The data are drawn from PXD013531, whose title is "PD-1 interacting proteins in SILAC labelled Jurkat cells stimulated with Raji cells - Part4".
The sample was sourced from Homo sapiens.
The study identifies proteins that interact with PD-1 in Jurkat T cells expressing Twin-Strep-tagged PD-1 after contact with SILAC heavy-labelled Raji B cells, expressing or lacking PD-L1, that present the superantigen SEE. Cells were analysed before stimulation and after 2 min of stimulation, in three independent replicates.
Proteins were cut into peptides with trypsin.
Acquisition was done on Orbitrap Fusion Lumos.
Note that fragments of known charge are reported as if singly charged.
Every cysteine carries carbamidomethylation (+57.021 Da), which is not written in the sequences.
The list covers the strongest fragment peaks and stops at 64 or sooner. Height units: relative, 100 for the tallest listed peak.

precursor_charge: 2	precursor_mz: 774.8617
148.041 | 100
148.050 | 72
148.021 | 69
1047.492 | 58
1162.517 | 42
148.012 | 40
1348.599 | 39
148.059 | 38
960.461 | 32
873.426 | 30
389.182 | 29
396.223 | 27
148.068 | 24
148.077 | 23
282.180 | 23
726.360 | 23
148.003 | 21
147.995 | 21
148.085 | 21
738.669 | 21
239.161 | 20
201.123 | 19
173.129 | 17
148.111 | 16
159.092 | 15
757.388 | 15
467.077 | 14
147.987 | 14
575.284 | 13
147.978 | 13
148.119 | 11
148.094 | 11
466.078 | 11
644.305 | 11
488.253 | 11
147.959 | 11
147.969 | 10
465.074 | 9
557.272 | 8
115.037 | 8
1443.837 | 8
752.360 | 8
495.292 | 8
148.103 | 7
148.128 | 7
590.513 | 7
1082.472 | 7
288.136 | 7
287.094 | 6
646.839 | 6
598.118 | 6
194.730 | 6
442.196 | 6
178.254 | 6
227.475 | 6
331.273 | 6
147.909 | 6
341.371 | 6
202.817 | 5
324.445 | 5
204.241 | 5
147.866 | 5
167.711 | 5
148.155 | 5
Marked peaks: 282.18 = y_2, 396.22 = y_3, 495.29 = y_4, 726.36 = y_6, 873.43 = y_7, 960.46 = y_8, 1047.49 = y_9, 1162.52 = y_10, 1348.60 = y_11, 201.12 = b_2, 173.13 = a_2, 159.09 = immonium W
Proposed sequence: VTWDSSFCAVNPR[Label:13C(6)15N(4)]
Posterior probability: 99%
Monoisotopic mass: 1547.7066 Da
Mass error: +1.4 ppm
Backbone bonds with an ion: 9 of 12
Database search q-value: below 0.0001
Protein: Coronin-1C (CORO1C, Q9ULV4)
Taxon: Homo sapiens
Observed mass: 1547.709 Da